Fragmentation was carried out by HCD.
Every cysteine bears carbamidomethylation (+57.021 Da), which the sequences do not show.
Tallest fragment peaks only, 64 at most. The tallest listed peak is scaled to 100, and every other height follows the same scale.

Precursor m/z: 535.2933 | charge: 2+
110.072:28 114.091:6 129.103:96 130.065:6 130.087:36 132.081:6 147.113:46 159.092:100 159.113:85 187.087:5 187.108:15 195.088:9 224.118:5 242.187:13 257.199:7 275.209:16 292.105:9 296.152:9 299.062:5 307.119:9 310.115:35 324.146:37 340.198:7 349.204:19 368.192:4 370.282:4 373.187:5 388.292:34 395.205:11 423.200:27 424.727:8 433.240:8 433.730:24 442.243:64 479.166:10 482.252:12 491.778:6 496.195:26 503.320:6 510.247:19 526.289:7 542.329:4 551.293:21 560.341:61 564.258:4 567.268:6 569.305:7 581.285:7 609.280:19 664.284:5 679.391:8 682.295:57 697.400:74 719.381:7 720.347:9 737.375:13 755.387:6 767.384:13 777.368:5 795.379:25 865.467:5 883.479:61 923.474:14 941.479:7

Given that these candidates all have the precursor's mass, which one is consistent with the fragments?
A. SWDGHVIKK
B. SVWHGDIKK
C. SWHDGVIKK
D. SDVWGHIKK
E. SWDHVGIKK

B, i.e. SVWHGDIKK. b and y ions with a match: 7 for A, 17 for B, 7 for C, 7 for D and 7 for E.

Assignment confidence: 99%
Explained peaks: 159.092 W immonium | 129.103 y1-H2O | 159.113 a2 | 697.400 y6 | 442.243 y7(2+) | 883.479 y7 | 560.341 y5 | 682.295 b6 | 147.113 y1 | 324.146 int. WH | 130.087 y1-NH3 | 310.115 int. HGD | 388.292 y3 | 110.072 H immonium | 423.200 int. HGDI | 496.195 int. WHGD | 795.379 b7 | 433.730 y7-NH3(2+) | 510.247 b4 | 349.204 y6(2+) | 275.209 y2 | 187.108 b2 | 923.474 b8 | 242.187 int. IK | 767.384 a7 | 482.252 a4 | 195.088 int. HG | 296.152 int. WH-CO | 679.391 y6-H2O | 433.240 y7-H2O(2+) | 340.198 y6-H2O(2+) | 257.199 y2-H2O | 526.289 prec-H2O(2+) | 503.320 y4 | 491.778 y8(2+) | 567.268 b5 | 664.284 b6-H2O | 777.368 b7-H2O | 865.467 y7-H2O | 373.187 b3 | 370.282 y3-H2O | 542.329 y5-H2O